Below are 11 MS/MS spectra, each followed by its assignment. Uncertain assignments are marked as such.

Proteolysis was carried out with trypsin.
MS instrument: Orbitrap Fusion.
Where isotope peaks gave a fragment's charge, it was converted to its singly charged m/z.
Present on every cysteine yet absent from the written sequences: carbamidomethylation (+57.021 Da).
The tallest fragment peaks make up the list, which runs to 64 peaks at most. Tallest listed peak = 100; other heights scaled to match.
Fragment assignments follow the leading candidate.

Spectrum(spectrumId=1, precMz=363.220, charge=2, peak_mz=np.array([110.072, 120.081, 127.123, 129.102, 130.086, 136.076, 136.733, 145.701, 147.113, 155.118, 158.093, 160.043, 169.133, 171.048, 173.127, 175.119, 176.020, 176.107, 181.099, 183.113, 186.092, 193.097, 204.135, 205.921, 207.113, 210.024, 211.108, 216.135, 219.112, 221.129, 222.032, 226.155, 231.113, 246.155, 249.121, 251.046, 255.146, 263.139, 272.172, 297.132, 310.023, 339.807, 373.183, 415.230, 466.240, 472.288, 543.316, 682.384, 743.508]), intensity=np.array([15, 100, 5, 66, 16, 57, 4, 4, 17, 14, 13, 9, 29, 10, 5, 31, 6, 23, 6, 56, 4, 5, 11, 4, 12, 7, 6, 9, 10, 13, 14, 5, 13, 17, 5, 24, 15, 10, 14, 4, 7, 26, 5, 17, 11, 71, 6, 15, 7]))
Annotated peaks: -
Top candidate: not identified
Observed mass: 724.425 Da

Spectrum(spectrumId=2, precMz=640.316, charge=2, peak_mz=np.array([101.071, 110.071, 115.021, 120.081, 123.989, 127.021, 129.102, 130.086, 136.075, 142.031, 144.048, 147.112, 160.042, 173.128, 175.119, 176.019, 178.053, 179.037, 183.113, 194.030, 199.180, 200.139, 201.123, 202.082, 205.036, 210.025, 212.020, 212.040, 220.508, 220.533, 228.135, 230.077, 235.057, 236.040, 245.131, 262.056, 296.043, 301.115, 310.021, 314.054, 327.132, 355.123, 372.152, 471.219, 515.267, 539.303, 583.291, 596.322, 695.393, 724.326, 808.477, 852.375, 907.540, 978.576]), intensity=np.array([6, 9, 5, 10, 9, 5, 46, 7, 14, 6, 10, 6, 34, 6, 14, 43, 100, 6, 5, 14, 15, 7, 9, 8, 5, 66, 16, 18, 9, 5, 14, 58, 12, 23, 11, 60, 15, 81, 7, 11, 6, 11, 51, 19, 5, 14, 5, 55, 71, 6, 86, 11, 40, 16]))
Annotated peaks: -
Top candidate: unidentified
Observed mass: 1278.617 Da

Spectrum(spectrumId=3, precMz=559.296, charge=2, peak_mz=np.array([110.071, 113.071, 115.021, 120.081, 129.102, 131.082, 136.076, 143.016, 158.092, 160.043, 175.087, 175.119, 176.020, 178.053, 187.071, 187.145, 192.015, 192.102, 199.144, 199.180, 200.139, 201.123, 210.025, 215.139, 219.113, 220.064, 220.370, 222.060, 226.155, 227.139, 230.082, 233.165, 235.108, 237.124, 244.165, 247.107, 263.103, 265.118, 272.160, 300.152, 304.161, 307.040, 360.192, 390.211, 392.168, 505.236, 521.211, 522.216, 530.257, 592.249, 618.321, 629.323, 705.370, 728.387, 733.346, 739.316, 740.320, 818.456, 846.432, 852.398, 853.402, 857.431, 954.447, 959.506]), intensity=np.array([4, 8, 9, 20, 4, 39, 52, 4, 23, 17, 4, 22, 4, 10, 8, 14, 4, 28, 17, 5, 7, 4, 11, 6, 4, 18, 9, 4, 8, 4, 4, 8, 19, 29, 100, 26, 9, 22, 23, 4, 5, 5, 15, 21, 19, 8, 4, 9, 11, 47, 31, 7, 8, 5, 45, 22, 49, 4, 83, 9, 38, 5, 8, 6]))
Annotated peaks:
y1 +R	175.12
y6	733.35
b2 +IT	215.14
b3 +G	272.16
y1-NH3	158.09
a2	187.15
a3	244.17
imm(F)	120.08
Top candidate: ITGLCPFGPR (possible)
Observed mass: 1116.577 Da

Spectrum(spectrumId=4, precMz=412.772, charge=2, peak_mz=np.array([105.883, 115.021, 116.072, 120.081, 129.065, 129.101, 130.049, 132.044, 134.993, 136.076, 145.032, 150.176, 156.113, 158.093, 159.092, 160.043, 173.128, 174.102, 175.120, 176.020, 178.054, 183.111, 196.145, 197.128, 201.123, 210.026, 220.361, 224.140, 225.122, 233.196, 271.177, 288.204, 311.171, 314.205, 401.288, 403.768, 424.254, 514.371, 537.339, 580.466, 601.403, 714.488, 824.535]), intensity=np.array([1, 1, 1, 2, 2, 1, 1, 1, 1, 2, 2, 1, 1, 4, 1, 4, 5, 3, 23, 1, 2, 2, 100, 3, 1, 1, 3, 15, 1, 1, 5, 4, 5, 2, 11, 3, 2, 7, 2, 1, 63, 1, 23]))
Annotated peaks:
y1 +R	175.12
y2 +L	288.20
y3 +L	401.29
y4 +I	514.37
b4	311.17
b5 +I	424.25
b6 +L	537.34
y1-NH3	158.09
y2-NH3	271.18
precursor-H2O++	403.77
precursor	824.54
Top candidate: APAAILLR (likely)
Observed mass: 823.529 Da

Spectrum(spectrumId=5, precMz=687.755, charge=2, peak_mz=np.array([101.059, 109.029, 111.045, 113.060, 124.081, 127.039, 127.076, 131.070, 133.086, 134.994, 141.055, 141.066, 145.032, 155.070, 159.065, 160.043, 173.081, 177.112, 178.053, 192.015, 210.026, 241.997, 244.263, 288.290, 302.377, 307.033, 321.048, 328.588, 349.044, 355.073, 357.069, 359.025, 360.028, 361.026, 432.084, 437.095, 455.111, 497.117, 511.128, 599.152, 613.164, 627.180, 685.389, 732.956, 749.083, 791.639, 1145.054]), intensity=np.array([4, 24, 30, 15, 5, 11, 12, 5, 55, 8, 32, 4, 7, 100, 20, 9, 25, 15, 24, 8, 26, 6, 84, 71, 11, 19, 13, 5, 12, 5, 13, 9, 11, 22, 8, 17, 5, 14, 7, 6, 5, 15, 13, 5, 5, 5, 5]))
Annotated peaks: -
Top candidate: unknown
Observed mass: 1373.495 Da

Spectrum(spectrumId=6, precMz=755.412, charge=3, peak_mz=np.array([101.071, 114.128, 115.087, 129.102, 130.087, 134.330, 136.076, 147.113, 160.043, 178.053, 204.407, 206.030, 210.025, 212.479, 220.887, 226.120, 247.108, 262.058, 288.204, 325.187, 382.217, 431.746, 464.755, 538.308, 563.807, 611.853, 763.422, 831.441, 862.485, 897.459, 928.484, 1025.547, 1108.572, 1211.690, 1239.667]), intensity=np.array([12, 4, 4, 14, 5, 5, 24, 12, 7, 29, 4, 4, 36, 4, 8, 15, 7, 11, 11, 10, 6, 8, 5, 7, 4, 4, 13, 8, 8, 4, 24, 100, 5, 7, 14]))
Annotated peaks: -
Top candidate: none found
Observed mass: 2263.214 Da

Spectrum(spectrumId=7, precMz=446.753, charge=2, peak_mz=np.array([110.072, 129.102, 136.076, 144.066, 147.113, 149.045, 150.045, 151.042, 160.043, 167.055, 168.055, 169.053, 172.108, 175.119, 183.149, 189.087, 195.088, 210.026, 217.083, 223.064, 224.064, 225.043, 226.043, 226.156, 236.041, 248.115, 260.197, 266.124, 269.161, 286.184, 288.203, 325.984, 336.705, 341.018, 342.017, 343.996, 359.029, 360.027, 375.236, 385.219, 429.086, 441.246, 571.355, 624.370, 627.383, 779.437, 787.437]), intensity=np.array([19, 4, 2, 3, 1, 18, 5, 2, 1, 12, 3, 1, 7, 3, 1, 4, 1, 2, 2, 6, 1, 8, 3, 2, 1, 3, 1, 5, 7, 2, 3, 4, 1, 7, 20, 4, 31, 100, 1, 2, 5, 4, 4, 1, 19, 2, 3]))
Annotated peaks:
y1 +R	175.12
y2 +L	288.20
y5 +PLE	627.38
b3 +AGH	266.12
b3-H2O	248.12
imm(H)	110.07
Top candidate: AGHPLELR (possible)
Observed mass: 891.491 Da

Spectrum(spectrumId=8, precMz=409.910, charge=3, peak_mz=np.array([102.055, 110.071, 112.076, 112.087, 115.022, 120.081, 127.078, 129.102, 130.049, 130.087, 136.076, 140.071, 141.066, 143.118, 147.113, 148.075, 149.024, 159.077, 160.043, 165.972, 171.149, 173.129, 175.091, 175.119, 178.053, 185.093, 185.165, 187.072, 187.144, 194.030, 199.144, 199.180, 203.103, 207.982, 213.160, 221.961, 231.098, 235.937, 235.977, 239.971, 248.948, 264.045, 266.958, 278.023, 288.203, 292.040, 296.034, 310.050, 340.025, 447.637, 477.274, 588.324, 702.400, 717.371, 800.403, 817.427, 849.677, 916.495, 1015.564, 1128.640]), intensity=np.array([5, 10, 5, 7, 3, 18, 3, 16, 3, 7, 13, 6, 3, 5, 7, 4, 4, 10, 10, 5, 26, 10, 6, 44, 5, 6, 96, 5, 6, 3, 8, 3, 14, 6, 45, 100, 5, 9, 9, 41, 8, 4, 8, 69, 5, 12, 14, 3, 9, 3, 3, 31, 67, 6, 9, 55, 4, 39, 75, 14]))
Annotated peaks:
y1 +R	175.12
y7	702.40
y8 +D	817.43
y9 +V	916.50
y10 +V	1015.56
y11 +L	1128.64
b2 +VL	213.16
y8-NH3	800.40
a2	185.17
int(VV-CO)	171.15
int(VV)	199.14
imm(R-NH3)	112.09
Top candidate: VLVVDGGGSLRR (probable)
Mods: none; Calculated mass: 1226.7095 Da; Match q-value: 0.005; Observed mass: 1226.708 Da; Residues the ladder does not order: G6-R11

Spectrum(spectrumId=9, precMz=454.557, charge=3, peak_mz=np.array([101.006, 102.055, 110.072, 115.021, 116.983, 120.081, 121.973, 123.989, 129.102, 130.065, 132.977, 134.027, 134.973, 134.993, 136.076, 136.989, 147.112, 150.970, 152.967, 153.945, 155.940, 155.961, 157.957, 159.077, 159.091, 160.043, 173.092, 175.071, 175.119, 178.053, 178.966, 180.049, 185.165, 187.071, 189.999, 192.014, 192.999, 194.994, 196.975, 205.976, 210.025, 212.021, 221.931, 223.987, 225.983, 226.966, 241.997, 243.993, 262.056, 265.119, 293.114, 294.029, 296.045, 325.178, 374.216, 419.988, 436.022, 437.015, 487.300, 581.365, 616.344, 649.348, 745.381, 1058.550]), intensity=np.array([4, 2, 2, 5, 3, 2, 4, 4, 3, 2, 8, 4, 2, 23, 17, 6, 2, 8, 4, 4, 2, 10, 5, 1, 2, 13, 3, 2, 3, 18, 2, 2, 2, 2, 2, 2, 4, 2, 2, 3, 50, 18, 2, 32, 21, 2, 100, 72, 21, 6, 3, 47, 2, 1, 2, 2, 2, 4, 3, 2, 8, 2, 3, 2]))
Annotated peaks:
y1 +R	175.12
y4 +LHR	581.37
y9	1058.55
a2	175.07
imm(H)	110.07
imm(F)	120.08
Top candidate: DSTSFAGDLHRR (unlikely)
Observed mass: 1360.649 Da

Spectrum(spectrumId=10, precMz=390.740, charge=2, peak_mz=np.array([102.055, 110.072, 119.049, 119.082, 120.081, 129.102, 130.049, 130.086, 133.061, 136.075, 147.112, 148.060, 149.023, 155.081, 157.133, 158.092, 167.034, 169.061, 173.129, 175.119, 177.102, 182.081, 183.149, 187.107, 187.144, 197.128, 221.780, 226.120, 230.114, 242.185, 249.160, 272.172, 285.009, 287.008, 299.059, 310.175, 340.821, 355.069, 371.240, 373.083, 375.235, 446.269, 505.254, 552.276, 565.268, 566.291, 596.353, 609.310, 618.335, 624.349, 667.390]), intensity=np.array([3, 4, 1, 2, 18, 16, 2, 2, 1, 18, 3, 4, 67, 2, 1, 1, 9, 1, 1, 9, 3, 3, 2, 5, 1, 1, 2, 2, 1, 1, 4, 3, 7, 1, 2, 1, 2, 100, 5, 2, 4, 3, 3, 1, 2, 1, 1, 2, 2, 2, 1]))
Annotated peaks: -
Top candidate: unknown
Observed mass: 779.465 Da

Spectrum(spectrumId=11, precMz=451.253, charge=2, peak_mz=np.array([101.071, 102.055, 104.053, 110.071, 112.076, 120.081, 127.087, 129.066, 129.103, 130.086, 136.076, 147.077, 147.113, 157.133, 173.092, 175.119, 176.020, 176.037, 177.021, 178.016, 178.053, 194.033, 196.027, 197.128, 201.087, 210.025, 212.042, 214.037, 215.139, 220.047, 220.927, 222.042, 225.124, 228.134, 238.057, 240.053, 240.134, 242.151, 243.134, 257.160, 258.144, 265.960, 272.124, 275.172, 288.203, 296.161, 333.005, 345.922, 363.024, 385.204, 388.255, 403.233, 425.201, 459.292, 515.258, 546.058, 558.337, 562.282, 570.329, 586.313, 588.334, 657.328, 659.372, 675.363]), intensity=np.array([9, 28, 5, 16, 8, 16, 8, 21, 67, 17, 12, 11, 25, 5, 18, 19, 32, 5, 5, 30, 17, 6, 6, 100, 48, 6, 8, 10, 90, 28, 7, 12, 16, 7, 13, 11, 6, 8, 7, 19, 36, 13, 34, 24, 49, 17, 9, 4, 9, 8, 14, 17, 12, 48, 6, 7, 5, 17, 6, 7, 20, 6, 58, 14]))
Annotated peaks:
y1 +K	147.11
y2 +Q	275.17
y3 +I	388.26
y4 +A	459.29
y5 +E	588.33
y6 +A	659.37
b2 +EI	243.13
y1-H2O	129.10
y1-NH3	130.09
y2-H2O	257.16
y2-NH3	258.14
y5-H2O	570.33
b2-H2O	225.12
b3-H2O	296.16
b4-H2O	425.20
a1	102.06
a2	215.14
int(AEA)	272.12
imm(Q)	101.07
Top candidate: EIAEAIQK (probable)
Mods: none; Calculated mass: 900.4916 Da; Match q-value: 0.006; Observed mass: 900.491 Da; Residues the ladder does not order: E1-I2